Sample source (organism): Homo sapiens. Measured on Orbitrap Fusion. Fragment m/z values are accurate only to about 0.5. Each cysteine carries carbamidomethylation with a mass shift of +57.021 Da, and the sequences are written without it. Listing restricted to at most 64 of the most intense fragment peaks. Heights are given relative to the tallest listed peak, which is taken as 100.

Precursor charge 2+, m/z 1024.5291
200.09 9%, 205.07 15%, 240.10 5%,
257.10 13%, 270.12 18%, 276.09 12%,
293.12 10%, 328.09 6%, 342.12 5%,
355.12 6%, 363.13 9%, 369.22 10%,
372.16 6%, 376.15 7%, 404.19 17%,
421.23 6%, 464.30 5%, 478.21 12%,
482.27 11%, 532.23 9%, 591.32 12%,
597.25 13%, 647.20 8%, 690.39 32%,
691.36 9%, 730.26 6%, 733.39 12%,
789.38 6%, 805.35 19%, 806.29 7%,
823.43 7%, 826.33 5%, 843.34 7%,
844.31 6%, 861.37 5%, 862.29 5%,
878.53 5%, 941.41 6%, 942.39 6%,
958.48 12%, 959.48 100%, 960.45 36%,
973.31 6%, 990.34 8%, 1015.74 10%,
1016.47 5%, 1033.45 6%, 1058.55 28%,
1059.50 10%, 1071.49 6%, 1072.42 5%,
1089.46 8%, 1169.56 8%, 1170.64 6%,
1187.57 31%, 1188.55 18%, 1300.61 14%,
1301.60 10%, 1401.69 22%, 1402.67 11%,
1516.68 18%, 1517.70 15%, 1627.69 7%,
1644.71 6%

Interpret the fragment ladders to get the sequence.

A precursor at m/z 1024.5291 with charge 2+ means a neutral mass of 2047.044 Da.

With water plus a proton (19.018) as the starting point, the y ladder from the C-terminus reads:
y2 270.12: +251.10 = a gap that could be H + N
y3 369.22: +99.10 = V
y4 482.27: +113.05 = L/I
y5 597.25: +114.98 = D
y 733.39: +136.14 = a stretch of undetermined residues
y 862.29: +128.90 = E
y 959.48: +97.19 = P
y 1058.55: +99.07 = V
y 1187.57: +129.02 = E
y 1300.61: +113.04 = L/I
y 1401.69: +101.08 = T
y 1516.68: +114.99 = D
y 1644.71: +128.03 = K/Q
From: last y ion; to: whole peptide (MH+); difference: 403.34 = a stretch of undetermined residues

From a start of one proton (1.007), the b ions read from the N-terminal end:
b2 205.07: +204.06 = a gap that could be F + G, or G + M(+15.99)
b3 276.09: +71.02 = A
b4 404.19: +128.10 = K/Q
b5 532.23: +128.04 = K/Q
b6 647.20: +114.97 = D
b8 861.37: +214.17 = a gap that could be D + V, or L/I + T
b9 990.34: +128.97 = E
b10 1089.46: +99.12 = V

That gives <204.06>A(K/Q)(K/Q)DTLEVPE<136.14>DLV<251.10>; these steps do not settle the rest. Leu and Ile weigh the same, so both are written L.

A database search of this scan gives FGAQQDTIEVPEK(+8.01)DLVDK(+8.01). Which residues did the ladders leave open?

Gap 204.06 -> FG (204.090)
Gap 136.14 -> K(+8.01) (136.109)
Gap 251.10 -> DK(+8.01) (251.136)
The peptide's calculated mass is 2047.044 Da.

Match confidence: 0.99
Assigned peaks:
| m/z | ion |
|---|---|
| 959.48 | y8 |
| 960.45 | y8 isotope |
| 1187.57 | y10 |
| 1058.55 | y9 |
| 1401.69 | y12 |
| 270.12 | y2 |
| 1188.55 | y10 isotope |
| 1516.68 | y13 |
| 404.19 | b4 |
| 205.07 | b2 |
| 1517.70 | y13 isotope |
| 1300.61 | y11 |
| 597.25 | y5 |
| 276.09 | b3 |
| 733.39 | y6 |
| 482.27 | y4 |
| 1402.67 | y12 isotope |
| 1015.74 | prec-H2O++ |
| 1301.60 | y11 isotope |
| 1059.50 | y9 isotope |
| 369.22 | y3 |
| 532.23 | b5 |
| 990.34 | b9 |
| 1169.56 | y10-H2O or b11-NH3 |
| 647.20 | b6 |
| 1089.46 | b10 |
| 1627.69 | y14-NH3 |
| 823.43 | y14++ |
| 843.34 | b8-H2O |
| 376.15 | a4 |
| 941.41 | y8-H2O |
| 1644.71 | y14 |
| 730.26 | b7-H2O |
| 973.31 | b9-NH3 |
| 1071.49 | b10-H2O |
| 464.30 | y4-H2O |
| 862.29 | y7 |
| 861.37 | b8 |